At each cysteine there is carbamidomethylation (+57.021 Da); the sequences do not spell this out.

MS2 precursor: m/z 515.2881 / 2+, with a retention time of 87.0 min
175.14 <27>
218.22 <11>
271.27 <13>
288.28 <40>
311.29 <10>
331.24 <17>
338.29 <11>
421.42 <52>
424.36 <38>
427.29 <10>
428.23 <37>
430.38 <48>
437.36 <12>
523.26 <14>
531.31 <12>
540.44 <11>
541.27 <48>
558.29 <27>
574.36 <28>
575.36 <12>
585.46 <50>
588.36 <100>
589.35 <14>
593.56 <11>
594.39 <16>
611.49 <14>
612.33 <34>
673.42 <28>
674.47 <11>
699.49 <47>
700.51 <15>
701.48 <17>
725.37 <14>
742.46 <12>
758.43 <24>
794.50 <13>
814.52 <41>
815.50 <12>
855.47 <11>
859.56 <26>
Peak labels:
- 175.14: y(1) +R
- 288.28: y(2) +L
- 585.46: y(5) +LAL
- 699.49: y(6) +N
- 814.52: y(7) +D
- 331.24: b(4)
- 558.29: b(6) +NL
- 742.46: b(8) +AL
- 855.47: b(9) +L
- 427.29: b(5)-18
- 428.23: b(5)-17
- 541.27: b(6)-17
- 612.33: b(7)-17
- 725.37: b(8)-17
- 700.51: y(6) isotope
- 815.50: y(7) isotope
Interpretation: SGADNLALLR
Estimated confidence: 99%
Modifications: none; Chemical formula: C43H76N14O15; Precursor error: +0.2 ppm; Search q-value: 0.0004; Taxon: Bdellovibrio bacteriovorus; Neutral mass: 1028.562 Da; Residues the ladder does not order: S1-A3, A7-L8

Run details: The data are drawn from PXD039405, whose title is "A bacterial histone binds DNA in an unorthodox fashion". The sample: organism: Bdellovibrio bacteriovorus; material: cells; extract: sucrose gradient top fraction (soluble cytosolic proteins); method: LTQ Orbitrap Velos, CID, 120 min stepped gradient. The proteins underwent trypsin digestion. The technique used to fragment the peptides was CID. Fragments were measured at unit resolution, so match them within 0.5 m/z.